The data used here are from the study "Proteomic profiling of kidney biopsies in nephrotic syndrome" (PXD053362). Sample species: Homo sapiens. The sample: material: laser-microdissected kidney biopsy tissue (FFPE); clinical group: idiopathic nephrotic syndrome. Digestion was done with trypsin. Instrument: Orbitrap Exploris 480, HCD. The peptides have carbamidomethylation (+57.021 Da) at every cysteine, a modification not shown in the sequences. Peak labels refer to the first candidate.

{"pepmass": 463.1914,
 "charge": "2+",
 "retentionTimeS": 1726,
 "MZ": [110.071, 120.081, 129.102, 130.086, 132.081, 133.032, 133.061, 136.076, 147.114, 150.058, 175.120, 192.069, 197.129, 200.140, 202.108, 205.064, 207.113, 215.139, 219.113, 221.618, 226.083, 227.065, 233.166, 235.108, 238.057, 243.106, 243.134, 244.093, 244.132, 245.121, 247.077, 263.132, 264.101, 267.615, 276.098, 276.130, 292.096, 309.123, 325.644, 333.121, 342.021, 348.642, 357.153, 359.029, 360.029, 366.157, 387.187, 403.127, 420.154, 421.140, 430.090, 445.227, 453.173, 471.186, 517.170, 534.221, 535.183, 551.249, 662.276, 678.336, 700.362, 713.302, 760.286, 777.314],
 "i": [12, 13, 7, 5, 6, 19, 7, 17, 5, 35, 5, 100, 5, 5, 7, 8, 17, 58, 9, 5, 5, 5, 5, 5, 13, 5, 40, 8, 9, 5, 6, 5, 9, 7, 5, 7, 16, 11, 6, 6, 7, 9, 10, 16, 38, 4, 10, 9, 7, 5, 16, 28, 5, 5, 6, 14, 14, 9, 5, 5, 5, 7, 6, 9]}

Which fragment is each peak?
215.139 [a(2)], 243.134 [b(2)], 150.058 [y(1)], 292.096 [SGM[+15.9949] internal], 534.221 [b(5)], 387.187 [b(4)], 264.101 [y(2)], 420.154 [SGM[+15.9949]Q internal], 333.121 [GM[+15.9949]Q internal], 247.077 [y(2)-NH3], 662.276 [b(6)], 421.140 [ESGM[+15.9949] internal]

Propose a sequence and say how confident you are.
{"LESGM[+15.9949]QNM": "99%"}

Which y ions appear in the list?
y1 and y2.

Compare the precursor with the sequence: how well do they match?
We calculate m/z 463.1913, so the error is +0.2 ppm.

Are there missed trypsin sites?
Missed sites: 0.